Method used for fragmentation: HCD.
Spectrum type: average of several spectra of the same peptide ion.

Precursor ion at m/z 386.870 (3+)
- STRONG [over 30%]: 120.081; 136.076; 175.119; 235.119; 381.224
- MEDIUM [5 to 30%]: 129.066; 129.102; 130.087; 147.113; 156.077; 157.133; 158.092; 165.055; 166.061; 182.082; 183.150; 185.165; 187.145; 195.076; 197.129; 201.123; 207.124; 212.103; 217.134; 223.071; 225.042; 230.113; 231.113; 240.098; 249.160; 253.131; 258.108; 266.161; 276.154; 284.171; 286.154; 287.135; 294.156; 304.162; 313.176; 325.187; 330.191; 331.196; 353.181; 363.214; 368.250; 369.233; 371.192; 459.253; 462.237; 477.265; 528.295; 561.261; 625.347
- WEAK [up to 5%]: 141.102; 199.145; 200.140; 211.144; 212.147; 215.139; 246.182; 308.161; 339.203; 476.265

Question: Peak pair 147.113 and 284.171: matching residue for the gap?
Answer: The peaks are 137.058 apart, matching histidine (H) with residue mass 137.059.

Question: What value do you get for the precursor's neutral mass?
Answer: In daltons, 1157.588, from (m/z − 1.00728) × 3.

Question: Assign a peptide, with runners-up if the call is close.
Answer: EQLYPFPHK
P(correct): 99%

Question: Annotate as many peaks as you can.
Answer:
147.113 y1 +K
284.171 y2 +H
381.224 y3 +P
528.295 y4 +F
625.347 y5 +P
313.176 y5²⁺
258.108 b2 +EQ
371.192 b3 +L
129.102 y1-H2O
130.087 y1-NH3
266.161 y2-H2O
363.214 y3-H2O
240.098 b2-H2O
353.181 b3-H2O
230.113 a2
120.081 F immonium
136.076 Y immonium

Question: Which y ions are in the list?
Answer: y1, y2, y3, y4 and y5.

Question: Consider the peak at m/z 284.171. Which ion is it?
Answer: The signal at m/z 284.171 corresponds to y2, namely the last 2 residues (HK), charge 1+.